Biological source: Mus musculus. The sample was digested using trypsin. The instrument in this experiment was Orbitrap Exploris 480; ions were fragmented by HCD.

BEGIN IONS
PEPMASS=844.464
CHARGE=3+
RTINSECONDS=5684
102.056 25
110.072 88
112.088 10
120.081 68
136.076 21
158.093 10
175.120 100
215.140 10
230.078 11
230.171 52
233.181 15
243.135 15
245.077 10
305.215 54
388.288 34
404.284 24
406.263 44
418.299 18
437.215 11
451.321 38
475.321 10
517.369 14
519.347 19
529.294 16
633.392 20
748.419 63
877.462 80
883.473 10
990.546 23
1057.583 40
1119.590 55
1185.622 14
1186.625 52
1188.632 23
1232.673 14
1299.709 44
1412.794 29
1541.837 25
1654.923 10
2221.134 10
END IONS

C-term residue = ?
The residue is arginine (R).

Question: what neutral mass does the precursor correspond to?
2530.370 Da, which is the difference m/z − 1.00728 multiplied by 3.

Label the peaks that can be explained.
175.120 y1 | 437.215 y3 | 1057.583 y6 | 529.294 y6²⁺ | 1186.625 y7 | 1299.709 y8 | 1412.794 y9 | 1541.837 y10 | 1654.923 y11 | 406.263 b1 | 519.347 b2 | 633.392 b3 | 748.419 b4 | 877.462 b5 | 990.546 b6 | 1119.590 b7 | 1232.673 b8 | 158.093 y1-NH3 | 883.473 y12-H2O²⁺ | 215.140 internal EL-CO | 230.078 internal ND | 243.135 internal EL | 245.077 internal DE | 102.056 imm. E | 112.088 imm. R-NH3 | 120.081 imm. F | 305.215 intact tag

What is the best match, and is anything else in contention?
[+304.2071]-TLNDELEIIEGMK[+304.2071]FDR
Estimated confidence: 0.99
Next best: n/a

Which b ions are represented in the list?
b1, b2, b3, b4, b5, b6, b7 and b8.

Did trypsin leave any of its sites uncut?
1 altogether: after K13.